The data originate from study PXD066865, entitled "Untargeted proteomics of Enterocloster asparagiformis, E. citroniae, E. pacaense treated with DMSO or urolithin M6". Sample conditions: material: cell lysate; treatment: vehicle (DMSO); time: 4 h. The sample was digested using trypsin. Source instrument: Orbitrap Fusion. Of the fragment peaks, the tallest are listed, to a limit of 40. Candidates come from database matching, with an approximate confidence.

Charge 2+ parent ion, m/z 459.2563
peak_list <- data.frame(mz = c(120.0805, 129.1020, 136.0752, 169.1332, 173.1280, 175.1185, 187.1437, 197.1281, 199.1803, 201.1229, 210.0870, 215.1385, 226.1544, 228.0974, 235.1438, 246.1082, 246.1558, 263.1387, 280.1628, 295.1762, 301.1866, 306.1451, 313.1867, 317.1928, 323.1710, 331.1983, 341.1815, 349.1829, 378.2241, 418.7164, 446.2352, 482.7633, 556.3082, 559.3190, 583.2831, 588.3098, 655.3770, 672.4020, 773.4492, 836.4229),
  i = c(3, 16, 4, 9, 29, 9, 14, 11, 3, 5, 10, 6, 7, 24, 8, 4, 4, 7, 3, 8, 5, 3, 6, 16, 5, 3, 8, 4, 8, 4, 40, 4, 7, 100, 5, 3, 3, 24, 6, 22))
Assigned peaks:
  175.12 y1 +R
  246.16 y2 +A
  317.19 y3 +A
  446.24 y4 +E
  559.32 y5 +L
  280.16 y5(2+)
  672.40 y6 +I
  773.45 y7 +T
  246.11 b3 +GST
  655.38 y6-NH3
  378.22 y7-H2O(2+)
  228.10 b3-H2O
  341.18 b4-H2O
  187.14 internal TI-CO
  197.13 internal TI-H2O
  215.14 internal TI
Likeliest peptide: GSTILEAAR (99%)
Modifications: none; Formula: C38H68N12O14; Calculated mass: 916.4978 Da; Error: +0.3 ppm; Share of listed intensity explained: 61%; Backbone bonds with an ion: 7 of 8; Neutral mass: 916.498 Da